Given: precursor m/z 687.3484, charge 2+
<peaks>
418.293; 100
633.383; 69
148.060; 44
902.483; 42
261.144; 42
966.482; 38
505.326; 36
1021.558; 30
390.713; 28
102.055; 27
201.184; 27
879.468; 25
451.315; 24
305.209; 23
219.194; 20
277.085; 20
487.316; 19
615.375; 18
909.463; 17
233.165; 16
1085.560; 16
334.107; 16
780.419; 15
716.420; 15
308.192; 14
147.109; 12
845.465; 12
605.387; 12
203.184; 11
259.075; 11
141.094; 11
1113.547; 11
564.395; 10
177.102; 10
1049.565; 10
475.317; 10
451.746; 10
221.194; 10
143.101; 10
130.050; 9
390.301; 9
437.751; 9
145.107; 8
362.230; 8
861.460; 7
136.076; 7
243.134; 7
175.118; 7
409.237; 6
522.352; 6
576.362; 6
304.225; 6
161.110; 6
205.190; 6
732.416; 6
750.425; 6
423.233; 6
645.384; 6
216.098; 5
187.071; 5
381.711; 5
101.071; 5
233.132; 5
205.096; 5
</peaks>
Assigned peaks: Q immonium = 101.071; E immonium = 102.055; y1-H2O = 130.050; y1 = 148.060; internal GF-CO = 177.102; internal EG = 187.071; internal GF = 205.096; internal SQ = 216.098; y2-H2O = 243.134; internal M[+15.9949]E-H2O = 259.075; y2 = 261.144; internal M[+15.9949]E = 277.085; intact tag = 305.209; internal M[+15.9949]EG = 334.107; a1 = 390.301; b1 = 418.293; b2-H2O = 487.316; b2 = 505.326; a3 = 605.387; b3-H2O = 615.375; b3 = 633.383; b4-CH4SO = 716.420; b4 = 780.419; b5-CH4SO = 845.465; b6-CH4SO = 902.483; b5 = 909.463; b6 = 966.482; a7 = 1085.560; b7 = 1113.547
Peptide: [+304.2054]-LSQM[+15.9949]EGFLE
P(correct): 0.99
Modifications: an iTRAQ 8-plex tag on the N-terminus and oxidation on M4; Elemental formula: C53[13C]7H96N13[15N]O20S; Monoisotopic mass: 1372.6851 Da; Error: -2.1 ppm; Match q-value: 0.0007; Neutral mass: 1372.682 Da; Residues the ladder does not order: none

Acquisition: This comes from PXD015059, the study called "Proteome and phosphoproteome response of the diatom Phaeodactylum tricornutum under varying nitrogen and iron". The sample originates from Phaeodactylum tricornutum. Proteins were cut into peptides with trypsin. MS instrument: LTQ Orbitrap Velos.